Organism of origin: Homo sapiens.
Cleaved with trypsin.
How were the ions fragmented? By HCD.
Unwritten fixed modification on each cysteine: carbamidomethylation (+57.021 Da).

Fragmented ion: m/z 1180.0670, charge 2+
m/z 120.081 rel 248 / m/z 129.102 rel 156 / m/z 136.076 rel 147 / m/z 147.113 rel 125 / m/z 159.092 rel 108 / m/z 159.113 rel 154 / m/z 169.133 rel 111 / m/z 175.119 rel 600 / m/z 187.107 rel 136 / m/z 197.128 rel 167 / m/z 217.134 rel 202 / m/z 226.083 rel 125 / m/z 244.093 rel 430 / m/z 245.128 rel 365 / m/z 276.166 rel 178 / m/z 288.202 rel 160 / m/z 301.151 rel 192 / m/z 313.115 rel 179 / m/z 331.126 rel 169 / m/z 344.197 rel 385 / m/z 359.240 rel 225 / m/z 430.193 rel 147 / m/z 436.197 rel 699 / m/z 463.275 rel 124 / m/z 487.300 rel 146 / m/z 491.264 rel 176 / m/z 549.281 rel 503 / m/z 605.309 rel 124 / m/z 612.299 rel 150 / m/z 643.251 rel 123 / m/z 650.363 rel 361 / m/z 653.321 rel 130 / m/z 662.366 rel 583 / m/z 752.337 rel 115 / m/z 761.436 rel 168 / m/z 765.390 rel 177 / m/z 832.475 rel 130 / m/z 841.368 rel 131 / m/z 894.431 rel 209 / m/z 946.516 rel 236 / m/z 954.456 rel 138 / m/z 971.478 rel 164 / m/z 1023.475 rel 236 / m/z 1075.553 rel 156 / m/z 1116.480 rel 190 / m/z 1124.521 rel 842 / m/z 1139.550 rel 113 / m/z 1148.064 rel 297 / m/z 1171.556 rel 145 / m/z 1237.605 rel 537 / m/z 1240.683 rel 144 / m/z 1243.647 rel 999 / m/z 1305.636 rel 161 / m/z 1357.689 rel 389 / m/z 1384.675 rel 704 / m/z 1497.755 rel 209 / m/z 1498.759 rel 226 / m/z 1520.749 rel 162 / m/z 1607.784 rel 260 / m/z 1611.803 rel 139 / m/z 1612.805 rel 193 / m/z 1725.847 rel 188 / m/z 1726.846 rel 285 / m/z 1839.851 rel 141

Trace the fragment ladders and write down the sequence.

Neutral precursor mass: 2358.119 Da, from m/z 1180.0670 at charge 2+.

y series | from C-terminus | start H2O + H+ (19.018):
y1 175.119: +156.101 = R
y2 276.166: +101.047 = T
y3 436.197: +160.031 = C(+57.02)
y4 549.281: +113.084 = L/I
y5 662.366: +113.085 = L/I
y6 761.436: +99.070 = V
y7 832.475: +71.039 = A
y8 946.516: +114.041 = N
y9 1075.553: +129.037 = E
y11 1243.647: +168.094 = possibly A + P
y12 1357.689: +114.042 = N
y13 1520.749: +163.060 = Y
y14 1607.784: +87.035 = S
Gap from the last y ion to MH+: 751.34 = a gap of unknown composition

From the N-terminus, the b series, with one proton (1.007) as its origin:
b2 245.128: +244.121 = possibly F + P, or L/I + M
b3 344.197: +99.069 = V
b4 491.264: +147.067 = F
b5 605.309: +114.045 = N
b6 752.337: +147.028 = M(+15.99)
b? 1116.480: +364.143 = a gap of unknown composition

Partial sequence: (244.121 Da)VFNM[Oxidation]SYN(168.094 Da)ENAVLLCTR. Each L may be isoleucine.

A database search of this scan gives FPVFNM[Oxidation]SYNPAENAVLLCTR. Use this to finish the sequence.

FP accounts for the 244.121 gap (calc. 244.121).
PA accounts for the 168.094 gap (calc. 168.090).
The whole peptide comes to 2358.114 Da, against 2358.119 measured.

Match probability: 0.99
Peak annotations: {"y11": 1243.647, "y3": 436.197, "y1": 175.119, "y5": 662.366, "y4": 549.281, "int EN": 244.093, "y12": 1357.689, "b3": 344.197, "b2": 245.128, "precursor-CH4SO²⁺": 1148.064, "y14": 1607.784, "immonium F": 120.081, "y8": 946.516, "a2": 217.134, "b9": 1116.480, "y2": 276.166, "b4": 491.264, "y6": 761.436, "int PV": 197.128, "y13": 1520.749, "y9": 1075.553, "immonium Y": 136.076, "precursor-NH3²⁺": 1171.556, "y7": 832.475, "int EN-H2O": 226.083, "b5": 605.309, "b6": 752.337, "int PV-CO": 169.133}